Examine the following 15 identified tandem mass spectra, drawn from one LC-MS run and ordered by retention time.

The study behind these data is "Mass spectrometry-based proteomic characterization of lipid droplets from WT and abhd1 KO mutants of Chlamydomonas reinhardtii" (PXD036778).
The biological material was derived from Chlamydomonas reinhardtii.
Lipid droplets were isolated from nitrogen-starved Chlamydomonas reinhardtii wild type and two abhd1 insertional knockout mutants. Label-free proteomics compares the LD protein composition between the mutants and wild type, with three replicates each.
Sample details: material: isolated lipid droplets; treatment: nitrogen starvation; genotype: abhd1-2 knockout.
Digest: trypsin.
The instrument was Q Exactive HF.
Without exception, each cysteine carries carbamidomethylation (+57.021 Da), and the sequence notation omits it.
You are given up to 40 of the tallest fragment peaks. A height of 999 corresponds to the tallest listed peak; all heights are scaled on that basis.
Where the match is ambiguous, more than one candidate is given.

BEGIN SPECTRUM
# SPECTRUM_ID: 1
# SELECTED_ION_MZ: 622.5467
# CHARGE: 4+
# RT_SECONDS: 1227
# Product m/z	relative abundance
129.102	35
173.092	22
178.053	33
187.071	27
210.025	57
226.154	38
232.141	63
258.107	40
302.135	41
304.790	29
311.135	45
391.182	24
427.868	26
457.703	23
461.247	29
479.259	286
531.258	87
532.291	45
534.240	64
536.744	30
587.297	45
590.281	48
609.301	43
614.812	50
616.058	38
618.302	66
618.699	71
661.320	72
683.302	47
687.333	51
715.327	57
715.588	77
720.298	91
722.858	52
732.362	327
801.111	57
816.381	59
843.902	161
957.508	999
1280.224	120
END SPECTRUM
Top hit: EGAAGEASKDGAAGSAAEPKAEAGGATR - fairly confident, 90%
Ions assigned: 173.092 int(AT); 187.071 b2; 226.154 int(PK); 258.107 b3; 311.135 b4-H2O; 461.247 y5; 479.259 y10^2; 532.291 y6; 614.812 y13^2; 661.320 y7; 715.327 y8-NH3; 732.362 y8; 843.902 y19^2; 957.508 y10

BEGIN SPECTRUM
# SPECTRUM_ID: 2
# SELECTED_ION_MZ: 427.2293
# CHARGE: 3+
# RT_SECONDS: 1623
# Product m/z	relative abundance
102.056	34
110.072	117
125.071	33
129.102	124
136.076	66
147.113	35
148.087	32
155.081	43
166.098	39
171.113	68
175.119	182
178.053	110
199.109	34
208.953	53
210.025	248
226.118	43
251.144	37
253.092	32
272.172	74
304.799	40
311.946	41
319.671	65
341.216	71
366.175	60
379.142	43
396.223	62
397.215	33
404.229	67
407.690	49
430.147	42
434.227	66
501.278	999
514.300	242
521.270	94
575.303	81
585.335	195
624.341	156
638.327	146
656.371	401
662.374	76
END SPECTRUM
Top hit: QSVVIDHPGATR - fairly confident, 90%
Ions assigned: 110.072 H immonium; 155.081 int(PG); 175.119 y1; 226.118 int(PGA); 251.144 y5^2; 253.092 int(DH); 319.671 y6^2; 366.175 int(IDH); 396.223 b4-H2O; 397.215 b4-NH3; 404.229 y4; 501.278 y5; 624.341 b6-H2O; 638.327 y6

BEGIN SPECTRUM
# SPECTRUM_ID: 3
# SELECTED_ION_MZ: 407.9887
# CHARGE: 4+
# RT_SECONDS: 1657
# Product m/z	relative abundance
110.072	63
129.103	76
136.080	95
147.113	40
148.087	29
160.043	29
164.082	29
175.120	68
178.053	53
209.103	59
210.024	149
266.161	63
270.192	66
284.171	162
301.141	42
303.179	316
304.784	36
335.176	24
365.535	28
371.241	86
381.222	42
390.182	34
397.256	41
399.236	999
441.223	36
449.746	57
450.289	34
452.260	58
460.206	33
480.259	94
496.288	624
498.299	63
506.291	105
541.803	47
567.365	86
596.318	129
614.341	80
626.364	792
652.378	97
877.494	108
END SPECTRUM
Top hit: AHKLPAIQRPVDQR - confident, 99%
Ions assigned: 110.072 H immonium; 175.120 y1; 209.103 b2; 303.179 y2; 449.746 y7^2; 450.289 b4; 506.291 y8^2; 541.803 y9^2; 596.318 y5-H2O
Another precursor seems to contribute: RLEPVGATLHK/3 at m/z 407.58, with 147.113 y1; 270.192 b2; 284.171 y2; 397.256 y3; 399.236 b3; 496.288 b4; 626.364 y6; 652.378 b6

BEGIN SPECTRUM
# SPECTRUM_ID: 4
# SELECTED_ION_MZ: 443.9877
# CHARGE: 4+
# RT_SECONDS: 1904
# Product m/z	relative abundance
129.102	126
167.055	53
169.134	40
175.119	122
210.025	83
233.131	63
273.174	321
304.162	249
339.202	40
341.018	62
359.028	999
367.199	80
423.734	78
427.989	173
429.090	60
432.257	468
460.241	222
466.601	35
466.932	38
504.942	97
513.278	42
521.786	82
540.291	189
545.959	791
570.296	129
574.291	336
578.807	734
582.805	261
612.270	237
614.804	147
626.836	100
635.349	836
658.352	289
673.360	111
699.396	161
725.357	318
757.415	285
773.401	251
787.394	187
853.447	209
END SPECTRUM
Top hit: M[Oxidation]LDKLNERPDLKER - confident, 99%
Ions assigned: 175.119 y1; 233.131 a2; 273.174 y4^2; 304.162 y2; 427.989 p-CH4SO^4; 432.257 y3; 466.601 y11^3; 466.932 y11^3 M+1; 504.942 y12^3; 513.278 int(LNER); 521.786 y8^2; 570.296 y9-NH3^2; 578.807 y9^2; 614.804 b10^2; 626.836 y10-NH3^2; 635.349 y10^2; 699.396 y11^2; 757.415 y6

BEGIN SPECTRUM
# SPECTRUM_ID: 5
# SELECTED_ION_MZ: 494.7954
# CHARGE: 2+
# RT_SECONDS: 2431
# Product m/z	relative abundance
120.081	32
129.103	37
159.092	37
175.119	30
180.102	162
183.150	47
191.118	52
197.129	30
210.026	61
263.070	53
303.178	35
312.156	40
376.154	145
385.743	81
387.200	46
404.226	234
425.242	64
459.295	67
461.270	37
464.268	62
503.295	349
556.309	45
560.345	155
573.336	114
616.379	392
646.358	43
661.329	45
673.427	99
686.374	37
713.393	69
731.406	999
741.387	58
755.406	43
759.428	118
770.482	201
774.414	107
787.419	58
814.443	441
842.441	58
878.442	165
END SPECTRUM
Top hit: AFPIVDAKK - fairly confident, 90%
Ions assigned: 120.081 F immonium; 129.103 y1-H2O; 191.118 a2; 385.743 y7^2; 461.270 y4; 560.345 y5; 673.427 y6; 770.482 y7

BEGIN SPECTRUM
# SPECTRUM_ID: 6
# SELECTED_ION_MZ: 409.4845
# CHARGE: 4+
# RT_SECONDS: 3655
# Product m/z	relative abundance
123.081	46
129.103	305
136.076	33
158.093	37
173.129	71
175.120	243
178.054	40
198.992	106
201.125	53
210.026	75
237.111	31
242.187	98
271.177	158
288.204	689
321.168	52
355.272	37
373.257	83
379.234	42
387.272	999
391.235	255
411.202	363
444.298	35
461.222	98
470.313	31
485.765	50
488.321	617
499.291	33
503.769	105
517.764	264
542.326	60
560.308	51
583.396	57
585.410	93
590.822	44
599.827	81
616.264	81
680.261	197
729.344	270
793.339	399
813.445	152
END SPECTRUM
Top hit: LKLSSM[Oxidation]KDDLTVLR - confident, 99%
Ions assigned: 158.093 y1-NH3; 173.129 int(LS-CO); 175.120 y1; 201.125 int(LS); 242.187 b2; 271.177 y2-NH3; 288.204 y2; 355.272 b3; 387.272 y3; 470.313 y4-H2O; 488.321 y4; 517.764 b9^2; 583.396 y5-H2O; 813.445 y7-H2O

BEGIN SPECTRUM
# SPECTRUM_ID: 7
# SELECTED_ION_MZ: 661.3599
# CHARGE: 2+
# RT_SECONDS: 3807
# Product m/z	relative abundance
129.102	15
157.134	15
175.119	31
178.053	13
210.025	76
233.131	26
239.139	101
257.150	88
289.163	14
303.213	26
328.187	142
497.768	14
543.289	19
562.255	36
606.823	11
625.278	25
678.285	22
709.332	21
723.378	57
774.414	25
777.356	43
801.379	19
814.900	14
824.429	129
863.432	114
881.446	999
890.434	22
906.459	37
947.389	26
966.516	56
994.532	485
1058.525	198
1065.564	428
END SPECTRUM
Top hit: [Acetyl]-TIAIGTYQEKR - confident, 99%
Ions assigned: 175.119 y1; 239.139 b2-H2O; 257.150 b2; 303.213 y2; 328.187 b3; 497.768 y8^2; 543.289 y4-NH3; 723.378 y5; 824.429 y6; 863.432 y7-H2O; 881.446 y7; 994.532 y8; 1065.564 y9

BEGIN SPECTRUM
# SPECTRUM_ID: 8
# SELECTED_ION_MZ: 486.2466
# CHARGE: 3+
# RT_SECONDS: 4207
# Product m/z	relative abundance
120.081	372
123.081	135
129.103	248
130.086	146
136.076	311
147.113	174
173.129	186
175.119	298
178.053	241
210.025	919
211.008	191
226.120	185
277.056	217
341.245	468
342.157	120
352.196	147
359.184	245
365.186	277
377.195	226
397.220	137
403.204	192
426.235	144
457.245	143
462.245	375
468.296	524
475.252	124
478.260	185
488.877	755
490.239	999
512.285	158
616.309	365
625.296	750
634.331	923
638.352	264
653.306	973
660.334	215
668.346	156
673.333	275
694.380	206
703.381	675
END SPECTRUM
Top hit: RDFAYTPQISMK - confident, 99%
Ions assigned: 120.081 F immonium; 129.103 y1-H2O; 130.086 y1-NH3; 136.076 Y immonium; 147.113 y1; 352.196 y6^2; 365.186 y3; 426.235 int(PQIS); 462.245 a4; 475.252 y8-H2O^2; 490.239 b4; 653.306 b5; 703.381 y6

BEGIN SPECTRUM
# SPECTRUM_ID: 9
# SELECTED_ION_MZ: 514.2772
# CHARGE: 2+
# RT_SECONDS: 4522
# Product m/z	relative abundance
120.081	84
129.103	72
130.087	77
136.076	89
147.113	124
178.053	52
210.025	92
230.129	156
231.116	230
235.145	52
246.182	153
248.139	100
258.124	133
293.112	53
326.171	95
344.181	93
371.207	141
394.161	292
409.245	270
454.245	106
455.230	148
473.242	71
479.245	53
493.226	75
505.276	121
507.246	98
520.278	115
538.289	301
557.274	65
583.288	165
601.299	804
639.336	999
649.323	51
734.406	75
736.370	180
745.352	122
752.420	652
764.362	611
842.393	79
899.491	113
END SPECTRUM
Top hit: QFLTEYVK - confident, 99%
Ions assigned: 120.081 F immonium; 129.103 y1-H2O; 130.087 y1-NH3; 136.076 Y immonium; 147.113 y1; 246.182 y2; 248.139 a2; 258.124 b2-H2O; 293.112 int(EY); 326.171 int(LTE-H2O); 344.181 int(LTE); 371.207 b3-H2O; 394.161 int(TEY); 409.245 y3; 473.242 b4-NH3; 505.276 p-H2O^2; 507.246 int(LTEY); 520.278 y4-H2O; 538.289 y4; 601.299 b5-H2O; 639.336 y5; 734.406 y6-H2O; 752.420 y6; 764.362 b6-H2O; 899.491 y7

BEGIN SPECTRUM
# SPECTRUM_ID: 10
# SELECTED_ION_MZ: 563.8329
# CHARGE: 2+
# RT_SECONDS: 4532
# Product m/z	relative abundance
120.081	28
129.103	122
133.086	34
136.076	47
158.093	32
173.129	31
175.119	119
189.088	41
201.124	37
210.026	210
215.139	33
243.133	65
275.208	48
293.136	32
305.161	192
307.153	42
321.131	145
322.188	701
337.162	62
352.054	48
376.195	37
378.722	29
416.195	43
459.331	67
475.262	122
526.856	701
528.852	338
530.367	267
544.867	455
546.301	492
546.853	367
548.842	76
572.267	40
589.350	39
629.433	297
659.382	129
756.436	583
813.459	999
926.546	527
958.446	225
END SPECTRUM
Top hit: VTLGPLAVSNR - confident, 99%
Ions assigned: 158.093 y1-NH3; 173.129 a2; 175.119 y1; 201.124 b2; 376.195 y3; 378.722 y7^2; 475.262 y4; 546.301 y5; 659.382 y6; 756.436 y7; 813.459 y8; 926.546 y9
Another precursor seems to contribute: DTGLKNEEAVVAALKK/3 at m/z 562.65, with 275.208 y2; 459.331 y4; 530.367 y5; 629.433 y6; 958.446 b9

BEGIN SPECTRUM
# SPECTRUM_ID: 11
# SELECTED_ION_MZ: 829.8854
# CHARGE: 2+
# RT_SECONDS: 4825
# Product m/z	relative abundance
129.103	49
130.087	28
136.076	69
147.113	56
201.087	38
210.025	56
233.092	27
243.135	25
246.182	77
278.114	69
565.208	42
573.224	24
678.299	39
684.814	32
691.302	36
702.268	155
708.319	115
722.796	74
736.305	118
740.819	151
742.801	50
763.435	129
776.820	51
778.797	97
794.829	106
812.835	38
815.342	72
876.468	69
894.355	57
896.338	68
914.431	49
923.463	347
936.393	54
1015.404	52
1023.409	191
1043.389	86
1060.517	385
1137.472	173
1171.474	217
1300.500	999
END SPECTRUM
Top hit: YNSSFHCFQEIVK - confident, 99%
Ions assigned: 129.103 y1-H2O; 130.087 y1-NH3; 136.076 Y immonium; 147.113 y1; 243.135 int(EI); 246.182 y2; 278.114 b2; 565.208 int(CFQE); 573.224 int(HCFQ); 736.305 b6; 763.435 y6; 896.338 b7; 923.463 y7; 1015.404 a8; 1043.389 b8; 1060.517 y8; 1171.474 b9; 1300.500 b10

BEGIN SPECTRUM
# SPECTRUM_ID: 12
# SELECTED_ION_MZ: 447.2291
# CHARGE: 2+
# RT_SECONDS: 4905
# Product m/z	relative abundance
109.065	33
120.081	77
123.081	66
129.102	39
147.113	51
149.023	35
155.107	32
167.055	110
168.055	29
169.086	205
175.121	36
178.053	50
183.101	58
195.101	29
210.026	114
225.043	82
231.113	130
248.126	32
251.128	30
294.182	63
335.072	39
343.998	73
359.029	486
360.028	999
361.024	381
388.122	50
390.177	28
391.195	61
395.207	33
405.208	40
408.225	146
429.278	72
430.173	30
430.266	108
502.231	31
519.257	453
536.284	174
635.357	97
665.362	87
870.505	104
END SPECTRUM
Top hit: [Gln->pyro-Glu]-QFVQNFK - confident, 99%
Ions assigned: 120.081 F immonium; 129.102 y1-H2O; 147.113 y1; 231.113 a2; 294.182 y2; 390.177 int(QNF); 391.195 y3-NH3; 408.225 y3; 519.257 y4-NH3; 536.284 y4; 635.357 y5

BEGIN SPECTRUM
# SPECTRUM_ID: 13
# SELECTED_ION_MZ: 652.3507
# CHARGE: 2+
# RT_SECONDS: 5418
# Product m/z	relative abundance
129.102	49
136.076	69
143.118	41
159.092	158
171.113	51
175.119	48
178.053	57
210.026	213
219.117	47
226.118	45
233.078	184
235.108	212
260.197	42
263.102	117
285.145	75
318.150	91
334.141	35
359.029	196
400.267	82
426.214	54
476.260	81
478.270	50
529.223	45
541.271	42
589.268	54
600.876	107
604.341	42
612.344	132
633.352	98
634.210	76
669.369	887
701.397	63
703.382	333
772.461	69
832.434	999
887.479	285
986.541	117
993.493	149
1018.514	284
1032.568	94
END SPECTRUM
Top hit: AVM[Oxidation]VDNIDAVLK - fairly confident, 90%
Ions assigned: 129.102 y1-H2O; 143.118 a2; 171.113 b2; 260.197 y2; 318.150 b3; 772.461 y7; 887.479 y8; 986.541 y9

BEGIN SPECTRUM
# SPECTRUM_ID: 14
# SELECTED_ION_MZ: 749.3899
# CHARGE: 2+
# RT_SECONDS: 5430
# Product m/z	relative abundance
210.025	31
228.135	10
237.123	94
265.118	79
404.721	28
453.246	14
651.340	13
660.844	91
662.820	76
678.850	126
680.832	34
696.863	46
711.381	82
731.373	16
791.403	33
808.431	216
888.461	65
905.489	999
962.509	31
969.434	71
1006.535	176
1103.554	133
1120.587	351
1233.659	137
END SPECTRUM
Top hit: TYINTPPPYLYR - confident, 99%
Ions assigned: 228.135 int(IN); 237.123 a2; 265.118 b2; 404.721 y6^2; 453.246 y7^2; 711.381 y5; 731.373 int(PPPYLY); 791.403 y6-NH3; 808.431 y6; 888.461 y7-NH3; 905.489 y7; 1006.535 y8; 1103.554 y9-NH3; 1120.587 y9; 1233.659 y10

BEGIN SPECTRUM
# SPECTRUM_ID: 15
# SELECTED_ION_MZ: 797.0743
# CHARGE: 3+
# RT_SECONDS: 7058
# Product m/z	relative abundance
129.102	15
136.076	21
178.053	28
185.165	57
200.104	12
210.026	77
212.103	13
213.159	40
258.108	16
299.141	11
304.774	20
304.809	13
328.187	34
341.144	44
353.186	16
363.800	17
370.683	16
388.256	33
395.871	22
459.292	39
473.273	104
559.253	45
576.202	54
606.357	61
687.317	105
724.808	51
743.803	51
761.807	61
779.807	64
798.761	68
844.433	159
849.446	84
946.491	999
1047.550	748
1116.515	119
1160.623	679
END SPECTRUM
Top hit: LVDAANAM[Oxidation]DQAIITPNEFAQIK - fairly confident, 90%
Ions assigned: 129.102 y1-H2O; 185.165 a2; 200.104 int(QA); 212.103 int(PN); 213.159 b2; 258.108 int(DAA); 328.187 b3; 341.144 int(PNE); 388.256 y3; 459.292 y4; 559.253 int(PNEFA); 606.357 y5; 849.446 y7; 946.491 y8; 1047.550 y9; 1116.515 b11; 1160.623 y10